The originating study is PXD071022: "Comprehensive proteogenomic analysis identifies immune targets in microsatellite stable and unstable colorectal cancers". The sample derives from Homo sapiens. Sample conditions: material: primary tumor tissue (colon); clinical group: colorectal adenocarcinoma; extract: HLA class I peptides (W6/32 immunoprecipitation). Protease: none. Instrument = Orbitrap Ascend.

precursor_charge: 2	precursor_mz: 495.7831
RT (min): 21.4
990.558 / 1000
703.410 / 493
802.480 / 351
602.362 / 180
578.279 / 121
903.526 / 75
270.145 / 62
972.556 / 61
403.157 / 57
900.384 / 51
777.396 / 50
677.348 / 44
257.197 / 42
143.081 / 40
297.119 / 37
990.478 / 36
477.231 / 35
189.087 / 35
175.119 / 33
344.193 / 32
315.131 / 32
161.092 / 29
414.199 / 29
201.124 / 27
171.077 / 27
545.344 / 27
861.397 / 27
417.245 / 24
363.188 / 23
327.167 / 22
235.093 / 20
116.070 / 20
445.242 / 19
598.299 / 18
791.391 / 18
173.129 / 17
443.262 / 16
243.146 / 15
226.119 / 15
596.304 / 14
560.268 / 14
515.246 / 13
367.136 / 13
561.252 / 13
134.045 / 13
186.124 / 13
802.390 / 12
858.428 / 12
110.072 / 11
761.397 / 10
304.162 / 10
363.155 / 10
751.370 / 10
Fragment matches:
161.092: a2
171.077: b2-H2O
175.119: y1
189.087: b2
270.145: b3-H2O
304.162: y2
417.245: y3
443.262: y8-H2O 2+
545.344: y4
602.362: y5
703.410: y6
802.480: y7
903.526: y8
990.558: p
Match: STVTGKLER 0.99
PTMs: none
Formula: C41H75N13O15
Share of listed intensity explained: 69%
Species: Homo sapiens
Observed mass: 989.552 Da